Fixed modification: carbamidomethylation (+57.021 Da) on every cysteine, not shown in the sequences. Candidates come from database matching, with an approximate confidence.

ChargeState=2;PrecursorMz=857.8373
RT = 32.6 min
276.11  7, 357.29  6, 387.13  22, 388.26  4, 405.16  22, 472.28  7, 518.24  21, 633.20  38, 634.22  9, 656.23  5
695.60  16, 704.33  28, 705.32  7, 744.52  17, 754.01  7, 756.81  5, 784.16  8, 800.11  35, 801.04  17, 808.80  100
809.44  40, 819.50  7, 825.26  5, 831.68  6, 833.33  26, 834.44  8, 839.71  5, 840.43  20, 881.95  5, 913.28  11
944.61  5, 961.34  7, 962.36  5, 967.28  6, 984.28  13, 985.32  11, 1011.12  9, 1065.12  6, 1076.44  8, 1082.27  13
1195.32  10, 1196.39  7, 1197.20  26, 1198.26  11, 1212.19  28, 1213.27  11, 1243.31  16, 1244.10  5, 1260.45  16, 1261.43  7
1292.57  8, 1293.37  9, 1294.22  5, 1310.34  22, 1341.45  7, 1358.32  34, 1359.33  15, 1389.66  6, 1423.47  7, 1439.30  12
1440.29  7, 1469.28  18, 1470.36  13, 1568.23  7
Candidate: NLEDS[+79.9663]DQEADIEEK (prob. 99%)
Mods: phosphorylation on S5 | Formula: C65H104N17O35P | Monoisotopic mass: 1713.6618 Da | Bonds covered: 11 of 13 | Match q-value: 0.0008 | Protein: Single-pass membrane and coiled-coil domain-containing protein 2 (Smco2, Q9DA21) | Species: Mus musculus | Observed mass: 1713.660 Da | Order taken from the database: N1-L2, E13-K14
Matched peaks: y2 (276.11), b3 (357.29), y3-18 (387.13), y3-18 M+1 (388.26), y3 (405.16), y4 (518.24), y5 (633.20), y5 M+1 (634.22), b6-98 (656.23), y6 (704.33), y6 M+1 (705.32), y12^2+ (744.52), b6 (754.01), b7-98 (784.16), parent-98^2+ (808.80), y7 (833.33), y7 M+1 (834.44), b8-98 (913.28), y8 (961.34), y8 M+1 (962.36), b9-98 (984.28), b8 (1011.12), b9-17 (1065.12), y9 (1076.44), b9 (1082.27), b10 (1197.20), b10 M+1 (1198.26), y10 (1243.31), y11-98 (1260.45), y11-98 M+1 (1261.43), b11-17 (1293.37), b11-17 M+1 (1294.22), b11 (1310.34), b12-98 (1341.45), y11 (1358.32), y11 M+1 (1359.33), y12-98 (1389.66), b12 (1439.30), b12 M+1 (1440.29)

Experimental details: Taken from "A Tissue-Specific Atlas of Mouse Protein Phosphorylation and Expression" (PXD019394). The sample under study is from Mus musculus. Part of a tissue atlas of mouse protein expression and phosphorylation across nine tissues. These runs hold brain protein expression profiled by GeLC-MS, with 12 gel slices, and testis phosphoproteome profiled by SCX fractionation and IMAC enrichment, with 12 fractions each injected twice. Conditions of this sample: run type: fraction series; material: testis; extract: phosphopeptides, SCX-IMAC enrichment; fraction: 4. Digestion was done with trypsin. For these measurements the instrument was LTQ Orbitrap and fragmentation was done by CID. Fragment masses are of low resolution, good to about 0.5 m/z.